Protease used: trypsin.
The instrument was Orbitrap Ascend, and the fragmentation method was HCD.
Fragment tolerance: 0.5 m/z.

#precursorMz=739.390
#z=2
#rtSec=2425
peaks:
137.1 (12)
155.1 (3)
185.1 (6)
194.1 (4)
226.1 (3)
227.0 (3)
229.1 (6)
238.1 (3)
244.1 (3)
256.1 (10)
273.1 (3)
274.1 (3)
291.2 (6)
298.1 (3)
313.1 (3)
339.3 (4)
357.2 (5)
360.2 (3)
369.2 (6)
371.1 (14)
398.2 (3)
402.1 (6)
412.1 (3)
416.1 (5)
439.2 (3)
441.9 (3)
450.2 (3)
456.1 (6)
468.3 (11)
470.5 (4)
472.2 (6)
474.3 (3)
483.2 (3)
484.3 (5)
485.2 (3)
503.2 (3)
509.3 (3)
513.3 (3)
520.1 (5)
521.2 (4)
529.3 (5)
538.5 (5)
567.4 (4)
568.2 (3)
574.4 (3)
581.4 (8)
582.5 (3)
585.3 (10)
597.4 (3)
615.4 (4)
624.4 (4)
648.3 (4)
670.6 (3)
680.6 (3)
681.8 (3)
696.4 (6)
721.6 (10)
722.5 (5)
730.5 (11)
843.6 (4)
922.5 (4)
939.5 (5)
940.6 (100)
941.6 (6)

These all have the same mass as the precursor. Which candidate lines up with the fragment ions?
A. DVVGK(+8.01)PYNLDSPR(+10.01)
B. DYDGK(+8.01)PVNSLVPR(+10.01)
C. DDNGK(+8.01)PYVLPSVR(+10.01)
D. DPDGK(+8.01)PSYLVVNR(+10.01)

Answer: C
Ion matches (b and y): 7 for A, 4 for B, 14 for C and 4 for D.

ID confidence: almost certain, 99%
Assignments: y(8) 940.6, y(3) 371.1, y(4) 468.3, parent-H2O 2+ 730.5, y(5) 581.4, y(8) M+1 941.6, b(4) 402.1, y(1) 185.1, b(5)-H2O 520.1, y(7) 843.6, y(8)-H2O 922.5, y(5) M+1 582.5, y(6) 680.6